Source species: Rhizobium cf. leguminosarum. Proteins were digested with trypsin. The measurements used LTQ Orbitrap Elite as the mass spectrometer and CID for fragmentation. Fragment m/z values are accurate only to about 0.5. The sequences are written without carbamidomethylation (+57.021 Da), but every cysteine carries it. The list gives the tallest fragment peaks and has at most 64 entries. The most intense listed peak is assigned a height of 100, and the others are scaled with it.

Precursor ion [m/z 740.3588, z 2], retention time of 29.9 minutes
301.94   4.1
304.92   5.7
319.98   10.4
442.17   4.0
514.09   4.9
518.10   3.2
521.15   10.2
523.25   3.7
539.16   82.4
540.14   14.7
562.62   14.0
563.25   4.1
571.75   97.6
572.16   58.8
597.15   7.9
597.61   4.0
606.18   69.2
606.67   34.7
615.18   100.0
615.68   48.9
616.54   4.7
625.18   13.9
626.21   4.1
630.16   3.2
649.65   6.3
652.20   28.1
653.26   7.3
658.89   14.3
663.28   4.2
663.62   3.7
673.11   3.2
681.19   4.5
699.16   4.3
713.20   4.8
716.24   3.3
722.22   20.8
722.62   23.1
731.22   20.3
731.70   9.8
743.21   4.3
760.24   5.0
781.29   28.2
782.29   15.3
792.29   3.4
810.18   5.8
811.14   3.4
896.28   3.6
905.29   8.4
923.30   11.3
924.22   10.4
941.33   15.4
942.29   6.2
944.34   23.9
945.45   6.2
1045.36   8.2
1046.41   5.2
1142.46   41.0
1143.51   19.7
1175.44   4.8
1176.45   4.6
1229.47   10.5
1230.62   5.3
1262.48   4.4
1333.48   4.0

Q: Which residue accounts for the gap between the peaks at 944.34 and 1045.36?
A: The gap amounts to 101.02; the matching residue is threonine (T) at residue mass 101.05.

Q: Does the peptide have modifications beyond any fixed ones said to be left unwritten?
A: No modifications to list.

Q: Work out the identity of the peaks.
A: 304.92 y3, 442.17 y4, 539.16 y5, 652.20 y6, 781.29 y7, 944.34 y8, 1045.36 y9, 523.25 y9++, 1142.46 y10, 571.75 y10++, 1229.47 y11, 615.18 y11++, 658.89 y12++, 699.16 b6, 941.33 b8, 1175.44 b10, 1262.48 b11, 1333.48 b12, 521.15 y5-H2O, 606.18 y11-H2O++, 319.98 b3-H2O, 518.10 b5-H2O, 681.19 b6-H2O, 810.18 b7-H2O, 923.30 b8-H2O, 731.22 p-H2O++, 540.14 y5 iso1, 653.26 y6 iso1, 782.29 y7 iso1, 811.14 b7-H2O iso1, 942.29 b8 iso1, 945.45 y8 iso1, 1046.41 y9 iso1, 1143.51 y10 iso1, 1230.62 y11 iso1

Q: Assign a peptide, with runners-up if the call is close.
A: YSSPTYEIPHSAK (0.99)